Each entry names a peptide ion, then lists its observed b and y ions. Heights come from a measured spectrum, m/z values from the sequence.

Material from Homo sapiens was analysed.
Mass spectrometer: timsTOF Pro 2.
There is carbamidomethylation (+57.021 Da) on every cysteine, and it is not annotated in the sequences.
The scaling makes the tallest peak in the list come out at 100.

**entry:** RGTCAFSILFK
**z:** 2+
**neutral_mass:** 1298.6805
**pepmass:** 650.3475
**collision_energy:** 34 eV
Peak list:
[294.181, 79] y2; [407.265, 46] y3; [475.208, 48] b4; [520.349, 35] y4; [546.245, 75] b5
[693.314, 33] b6; [754.450, 71] y6; [780.346, 19] b7; [893.430, 97] b8; [1006.514, 40] b9
[1143.587, 100] y10; [1153.582, 92] b10

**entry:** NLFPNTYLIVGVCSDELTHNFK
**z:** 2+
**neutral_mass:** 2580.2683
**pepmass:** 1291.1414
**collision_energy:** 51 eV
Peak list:
[375.203, 83] b3; [850.409, 93] b7; [888.457, 100] y7; [1331.736, 76] b12; [1406.637, 79] y12
[1505.705, 83] y13

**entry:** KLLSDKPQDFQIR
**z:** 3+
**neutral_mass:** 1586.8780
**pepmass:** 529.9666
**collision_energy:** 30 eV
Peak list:
[242.186, 27] b2; [288.203, 20] y2; [355.270, 13] b3; [416.262, 8] y3; [442.302, 12] b4
[452.238, 53] y7++; [455.771, 9] b8++; [513.285, 13] b9++; [516.285, 22] y8++; [557.329, 12] b5
[563.330, 88] y4; [573.799, 21] y9++; [586.819, 17] b10++; [617.315, 35] y10++; [650.848, 9] b11++
[673.857, 25] y11++; [678.357, 31] y5; [685.424, 15] b6; [730.399, 21] y12++; [806.416, 24] y6
[903.468, 100] y7; [1025.563, 3] b9; [1031.563, 8] y8; [1146.590, 4] y9; [1233.622, 32] y10